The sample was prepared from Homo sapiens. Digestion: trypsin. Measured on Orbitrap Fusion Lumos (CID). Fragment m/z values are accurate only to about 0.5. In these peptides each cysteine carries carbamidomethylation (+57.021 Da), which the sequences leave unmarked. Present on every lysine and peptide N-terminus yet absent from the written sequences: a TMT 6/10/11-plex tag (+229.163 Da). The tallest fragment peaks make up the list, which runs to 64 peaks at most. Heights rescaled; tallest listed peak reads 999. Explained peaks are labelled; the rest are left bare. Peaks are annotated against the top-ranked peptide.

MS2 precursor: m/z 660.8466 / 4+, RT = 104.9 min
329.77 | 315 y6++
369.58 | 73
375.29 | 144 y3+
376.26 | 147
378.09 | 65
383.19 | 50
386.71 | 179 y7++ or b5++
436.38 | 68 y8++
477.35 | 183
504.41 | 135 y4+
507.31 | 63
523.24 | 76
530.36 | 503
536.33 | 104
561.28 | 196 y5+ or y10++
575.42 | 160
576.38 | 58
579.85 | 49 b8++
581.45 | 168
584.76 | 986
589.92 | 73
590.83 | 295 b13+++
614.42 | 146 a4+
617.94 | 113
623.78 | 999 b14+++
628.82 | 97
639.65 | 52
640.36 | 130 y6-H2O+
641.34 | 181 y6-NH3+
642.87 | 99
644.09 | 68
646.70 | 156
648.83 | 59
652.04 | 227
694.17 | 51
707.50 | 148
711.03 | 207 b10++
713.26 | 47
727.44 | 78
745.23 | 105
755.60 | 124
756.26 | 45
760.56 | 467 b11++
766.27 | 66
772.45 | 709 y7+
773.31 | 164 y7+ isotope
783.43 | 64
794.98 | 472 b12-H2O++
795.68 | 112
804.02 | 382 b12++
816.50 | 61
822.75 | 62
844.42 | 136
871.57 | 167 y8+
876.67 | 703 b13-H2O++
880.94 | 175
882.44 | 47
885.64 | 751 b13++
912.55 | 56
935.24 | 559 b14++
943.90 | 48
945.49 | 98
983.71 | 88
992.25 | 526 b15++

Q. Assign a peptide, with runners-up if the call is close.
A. DSPLEHHLYVVSYVNPGEVTR
Probability correct: 0.99

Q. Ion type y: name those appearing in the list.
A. y3, y4, y6, y7 and y8.